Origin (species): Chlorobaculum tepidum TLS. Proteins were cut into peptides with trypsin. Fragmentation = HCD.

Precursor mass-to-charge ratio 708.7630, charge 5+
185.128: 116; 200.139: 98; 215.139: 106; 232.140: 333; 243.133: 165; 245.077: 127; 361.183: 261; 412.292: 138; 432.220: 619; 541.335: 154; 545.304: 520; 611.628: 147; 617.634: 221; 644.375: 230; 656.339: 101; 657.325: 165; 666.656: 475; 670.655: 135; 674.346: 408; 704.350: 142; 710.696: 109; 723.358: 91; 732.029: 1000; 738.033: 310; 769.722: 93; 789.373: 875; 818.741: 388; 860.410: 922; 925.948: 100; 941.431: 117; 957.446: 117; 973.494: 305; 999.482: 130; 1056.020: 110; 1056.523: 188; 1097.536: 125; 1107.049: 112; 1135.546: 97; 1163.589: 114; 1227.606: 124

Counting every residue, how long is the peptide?
32 residues.

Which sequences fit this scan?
{"ALKVEPAVYHM(ox)NEGHSAFLTLELLADELAEGR": "99%"}

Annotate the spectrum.
860.410 y8; 789.373 y7; 432.220 y4; 545.304 y5; 666.656 b18^3+; 674.346 y6; 818.741 b22^3+; 232.140 y2; 738.033 b20^3+; 973.494 y9; 361.183 y3; 617.634 b17^3+; 1056.523 b19^2+ isotope; 657.325 y6-17; 243.133 internal-LE; 541.335 b5; 704.350 b19^3+; 412.292 b4; 999.482 b18^2+; 245.077 internal-DE; 1097.536 b20-18^2+; 1227.606 b22^2+; 185.128 b2; 1056.020 b19^2+; 215.139 internal-LT; 656.339 y6-18; 925.948 b17^2+

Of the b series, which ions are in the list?
b2, b4, b5, b17, b18, b19, b20 and b22.

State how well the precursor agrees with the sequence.
That is an error of +0.6 ppm, since the calculated m/z is 708.7626.